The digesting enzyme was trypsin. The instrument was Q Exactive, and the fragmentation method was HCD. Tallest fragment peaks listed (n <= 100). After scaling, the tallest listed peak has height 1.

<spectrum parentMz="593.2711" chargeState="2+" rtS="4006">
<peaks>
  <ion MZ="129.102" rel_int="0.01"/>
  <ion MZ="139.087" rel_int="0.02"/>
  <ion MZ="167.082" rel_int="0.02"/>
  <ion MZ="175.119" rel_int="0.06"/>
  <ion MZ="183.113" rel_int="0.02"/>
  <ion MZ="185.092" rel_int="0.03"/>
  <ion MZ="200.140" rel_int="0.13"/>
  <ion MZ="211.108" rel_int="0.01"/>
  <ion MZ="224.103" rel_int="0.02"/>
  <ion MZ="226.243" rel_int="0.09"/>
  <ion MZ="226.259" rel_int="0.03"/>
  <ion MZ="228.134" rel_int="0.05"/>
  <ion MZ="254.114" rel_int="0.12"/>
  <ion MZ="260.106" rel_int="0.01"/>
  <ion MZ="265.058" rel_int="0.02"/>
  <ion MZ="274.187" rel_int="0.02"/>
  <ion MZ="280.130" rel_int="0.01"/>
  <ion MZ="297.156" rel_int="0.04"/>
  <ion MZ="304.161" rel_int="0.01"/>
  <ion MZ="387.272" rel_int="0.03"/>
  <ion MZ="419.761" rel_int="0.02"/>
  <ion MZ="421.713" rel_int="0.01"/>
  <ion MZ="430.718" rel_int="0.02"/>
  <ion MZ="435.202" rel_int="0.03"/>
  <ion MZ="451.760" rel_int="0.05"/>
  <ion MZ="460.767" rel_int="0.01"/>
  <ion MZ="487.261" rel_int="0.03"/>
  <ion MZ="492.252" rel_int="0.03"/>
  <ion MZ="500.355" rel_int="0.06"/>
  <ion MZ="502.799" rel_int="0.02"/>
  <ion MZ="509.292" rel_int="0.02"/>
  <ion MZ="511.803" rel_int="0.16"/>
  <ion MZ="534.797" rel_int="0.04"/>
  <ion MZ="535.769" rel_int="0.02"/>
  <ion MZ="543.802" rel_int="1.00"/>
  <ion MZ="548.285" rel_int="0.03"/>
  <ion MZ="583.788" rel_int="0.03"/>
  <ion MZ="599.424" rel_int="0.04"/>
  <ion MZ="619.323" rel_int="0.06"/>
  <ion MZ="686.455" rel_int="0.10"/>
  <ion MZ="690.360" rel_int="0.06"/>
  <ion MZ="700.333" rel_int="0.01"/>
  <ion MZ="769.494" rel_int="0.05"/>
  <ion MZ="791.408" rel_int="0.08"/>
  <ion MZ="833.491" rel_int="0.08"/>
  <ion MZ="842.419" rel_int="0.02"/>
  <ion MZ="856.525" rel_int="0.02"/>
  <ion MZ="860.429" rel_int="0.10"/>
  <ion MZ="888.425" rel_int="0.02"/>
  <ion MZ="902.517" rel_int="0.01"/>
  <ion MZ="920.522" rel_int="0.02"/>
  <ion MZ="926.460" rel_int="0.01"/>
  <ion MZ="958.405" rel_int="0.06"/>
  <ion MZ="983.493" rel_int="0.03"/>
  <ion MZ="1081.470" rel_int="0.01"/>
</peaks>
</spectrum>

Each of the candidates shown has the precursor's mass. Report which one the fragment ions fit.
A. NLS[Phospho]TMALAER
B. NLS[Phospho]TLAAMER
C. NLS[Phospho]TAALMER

Select C (NLS[Phospho]TAALMER). Matching b and y ions: 6 for A, 7 for B and 9 for C.

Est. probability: 99%
Fragment assignments: y1 = 175.12 | y2 = 304.16 | y3 = 435.20 | y4 = 548.29 | y5 = 619.32 | y6 = 690.36 | y7 = 791.41 | y8 = 958.41 | b2 = 228.13 | y8-H3PO4 = 860.43 | y8-H3PO4 2+ = 430.72 | y9-H3PO4 2+ = 487.26 | b2-NH3 = 211.11 | b3-H3PO4 = 297.16 | a2 = 200.14